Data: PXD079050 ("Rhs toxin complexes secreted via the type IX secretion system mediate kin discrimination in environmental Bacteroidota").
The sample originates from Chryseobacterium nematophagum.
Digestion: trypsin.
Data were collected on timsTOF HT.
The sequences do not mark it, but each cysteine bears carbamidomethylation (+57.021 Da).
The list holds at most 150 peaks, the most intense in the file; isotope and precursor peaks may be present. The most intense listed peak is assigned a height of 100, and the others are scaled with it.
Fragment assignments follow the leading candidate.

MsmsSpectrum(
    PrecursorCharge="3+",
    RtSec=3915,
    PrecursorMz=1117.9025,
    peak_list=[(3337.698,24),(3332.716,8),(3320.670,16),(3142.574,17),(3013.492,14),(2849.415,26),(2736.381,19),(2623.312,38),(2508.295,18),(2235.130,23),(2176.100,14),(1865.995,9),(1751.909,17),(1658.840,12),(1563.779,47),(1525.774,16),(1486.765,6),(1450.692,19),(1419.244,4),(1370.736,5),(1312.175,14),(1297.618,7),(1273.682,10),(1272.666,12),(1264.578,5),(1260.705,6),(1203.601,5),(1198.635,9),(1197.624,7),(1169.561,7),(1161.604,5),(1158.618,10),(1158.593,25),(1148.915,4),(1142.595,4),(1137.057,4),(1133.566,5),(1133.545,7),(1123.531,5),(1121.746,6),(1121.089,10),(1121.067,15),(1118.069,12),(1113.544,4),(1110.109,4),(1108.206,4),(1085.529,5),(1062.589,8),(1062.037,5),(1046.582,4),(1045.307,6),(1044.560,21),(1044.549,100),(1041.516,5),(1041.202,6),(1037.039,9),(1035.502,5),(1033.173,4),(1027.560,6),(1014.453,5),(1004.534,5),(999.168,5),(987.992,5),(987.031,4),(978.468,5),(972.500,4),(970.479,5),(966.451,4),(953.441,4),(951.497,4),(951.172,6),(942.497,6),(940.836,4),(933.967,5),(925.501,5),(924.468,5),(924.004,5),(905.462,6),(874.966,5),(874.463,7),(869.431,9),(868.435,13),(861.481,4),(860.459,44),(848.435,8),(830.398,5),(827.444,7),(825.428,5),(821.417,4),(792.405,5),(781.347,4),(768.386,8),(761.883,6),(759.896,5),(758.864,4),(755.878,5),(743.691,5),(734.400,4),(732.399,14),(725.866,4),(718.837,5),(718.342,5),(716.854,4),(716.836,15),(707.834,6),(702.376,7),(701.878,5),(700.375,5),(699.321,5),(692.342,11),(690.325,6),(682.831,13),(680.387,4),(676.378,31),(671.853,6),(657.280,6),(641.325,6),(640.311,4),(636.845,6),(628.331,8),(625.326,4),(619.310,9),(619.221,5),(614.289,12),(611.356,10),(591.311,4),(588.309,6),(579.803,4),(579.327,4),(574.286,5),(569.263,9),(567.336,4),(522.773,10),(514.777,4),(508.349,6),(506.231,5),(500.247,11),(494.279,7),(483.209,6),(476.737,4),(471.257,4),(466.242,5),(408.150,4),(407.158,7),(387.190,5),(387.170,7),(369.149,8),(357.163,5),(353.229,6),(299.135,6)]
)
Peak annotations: y4 at 466.242; y5 +I at 579.327; y6 +P at 676.378; y8 +PS at 860.459; y10 +PS at 1044.549; y10²⁺ at 522.773; y11 +N at 1158.593; y11²⁺ at 579.803; y13²⁺ +AL at 671.853; y14²⁺ +G at 700.375; y15 +S at 1486.765; y20²⁺ at 942.497; b6 at 611.356; b9 +EET at 970.479; b10 +Y at 1133.545; b16 at 1751.909; y16-H2O at 1525.774; y17-NH3²⁺ at 792.405; y20-H2O at 1865.995; b9-NH3 at 953.441; b13-H2O at 1450.692; b14-H2O at 1563.779; b22-H2O at 2176.100; b31-NH3 at 3013.492; int. NPS at 299.135
Top candidate: LVNGNIEETYFTSLLGGGSGALNPSPSPISGFR - strong
Modified residues: none | Formula: C149H231N39O49 | Monoisotopic mass: 3350.6783 Da | Mass error: +2.2 ppm | Intensity explained: 31% | Backbone bonds with an ion: 14 of 32 | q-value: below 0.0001 | Organism: Chryseobacterium nematophagum | Precursor neutral mass: 3350.686 Da | Residues whose order the peaks leave open: L1-I6, E7-T9, F11-S13, L14-G16, A21-L22, P24-S25, P26-S27, S30-R33